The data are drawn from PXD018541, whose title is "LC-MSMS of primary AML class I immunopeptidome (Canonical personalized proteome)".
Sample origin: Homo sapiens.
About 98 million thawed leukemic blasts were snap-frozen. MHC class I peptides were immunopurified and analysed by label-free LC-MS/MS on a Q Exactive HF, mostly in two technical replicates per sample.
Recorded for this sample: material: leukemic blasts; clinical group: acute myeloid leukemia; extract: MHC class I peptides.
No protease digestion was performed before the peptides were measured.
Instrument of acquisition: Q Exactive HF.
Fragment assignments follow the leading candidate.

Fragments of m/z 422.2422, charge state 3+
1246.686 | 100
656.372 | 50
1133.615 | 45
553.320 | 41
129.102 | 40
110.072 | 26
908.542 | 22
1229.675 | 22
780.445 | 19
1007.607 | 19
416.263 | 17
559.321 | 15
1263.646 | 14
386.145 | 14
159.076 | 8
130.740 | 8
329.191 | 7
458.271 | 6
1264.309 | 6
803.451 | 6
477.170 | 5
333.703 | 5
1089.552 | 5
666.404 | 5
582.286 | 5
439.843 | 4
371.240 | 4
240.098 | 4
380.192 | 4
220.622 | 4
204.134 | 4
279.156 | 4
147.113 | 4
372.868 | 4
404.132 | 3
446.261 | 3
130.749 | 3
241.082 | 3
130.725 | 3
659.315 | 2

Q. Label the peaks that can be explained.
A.
y3 416.263
y4 553.320
y5 666.404
y5^2+ 333.703
y6 780.445
y7 908.542
y8 1007.607
b9 1133.615
y7-17^2+ 446.261
b2-18 240.098
b2-17 241.082
b5-17 582.286
Imm-H 110.072

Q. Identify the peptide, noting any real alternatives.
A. QEVKNLHQRL, 99%

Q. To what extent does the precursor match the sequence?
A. That is an error of 0.0 ppm, since the calculated m/z is 422.2422.

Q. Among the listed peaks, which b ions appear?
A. b9.

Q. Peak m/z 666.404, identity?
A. What appears at m/z 666.404 is y5, namely the last 5 residues (LHQRL), charge 1+.

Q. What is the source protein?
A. Tyrosine-protein phosphatase non-receptor type 6 (PTPN6, P29350), residues 254 to 263.